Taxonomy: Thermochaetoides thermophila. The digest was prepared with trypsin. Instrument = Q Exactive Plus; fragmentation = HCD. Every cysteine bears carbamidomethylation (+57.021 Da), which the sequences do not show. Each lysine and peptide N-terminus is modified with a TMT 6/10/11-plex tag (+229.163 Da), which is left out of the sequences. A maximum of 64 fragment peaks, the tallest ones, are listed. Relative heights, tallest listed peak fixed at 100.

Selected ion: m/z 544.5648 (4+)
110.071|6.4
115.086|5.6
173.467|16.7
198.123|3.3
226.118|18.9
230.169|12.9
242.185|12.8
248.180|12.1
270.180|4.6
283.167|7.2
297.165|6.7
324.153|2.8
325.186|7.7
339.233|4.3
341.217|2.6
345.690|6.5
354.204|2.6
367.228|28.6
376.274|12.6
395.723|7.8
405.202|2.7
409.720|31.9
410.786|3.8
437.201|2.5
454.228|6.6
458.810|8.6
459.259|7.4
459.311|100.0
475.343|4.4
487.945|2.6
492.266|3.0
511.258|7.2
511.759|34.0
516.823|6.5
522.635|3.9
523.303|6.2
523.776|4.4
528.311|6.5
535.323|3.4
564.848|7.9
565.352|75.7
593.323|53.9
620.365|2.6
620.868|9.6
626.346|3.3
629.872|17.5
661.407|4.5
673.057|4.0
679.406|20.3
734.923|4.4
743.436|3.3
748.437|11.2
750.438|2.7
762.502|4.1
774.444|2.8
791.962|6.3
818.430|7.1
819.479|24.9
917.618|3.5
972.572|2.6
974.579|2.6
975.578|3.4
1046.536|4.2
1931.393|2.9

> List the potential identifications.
{"HPEPQVEPDPSKK": 0.99}

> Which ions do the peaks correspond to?
  110.07 Imm-H
  198.12 int(PQ-CO)
  226.12 int(PQ)
  230.17 tag ion
  297.17 b3++
  324.15 int(PEP)
  325.19 int(PQV)
  339.23 a1
  345.69 b4++
  367.23 b1
  376.27 y1
  409.72 b5++
  410.79 y3++
  454.23 int(EPQV)
  459.26 b6++
  459.31 y4++
  516.82 y5++
  523.78 b7++
  528.31 y10+++
  565.35 y6++
  593.32 b3
  620.87 y7-H2O++
  629.87 y7++
  679.41 y8++
  734.92 y9-NH3++
  743.44 y9++
  791.96 y10++
  818.43 b5
  917.62 y4
  1046.54 b7

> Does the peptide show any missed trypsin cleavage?
1 left uncut: after K12.

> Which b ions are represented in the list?
b1, b3, b4, b5, b6 and b7.

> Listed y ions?
y1, y3, y4, y5, y6, y7, y8, y9 and y10.

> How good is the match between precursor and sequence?
From the calculated m/z, 544.5649, an error of -0.1 ppm follows.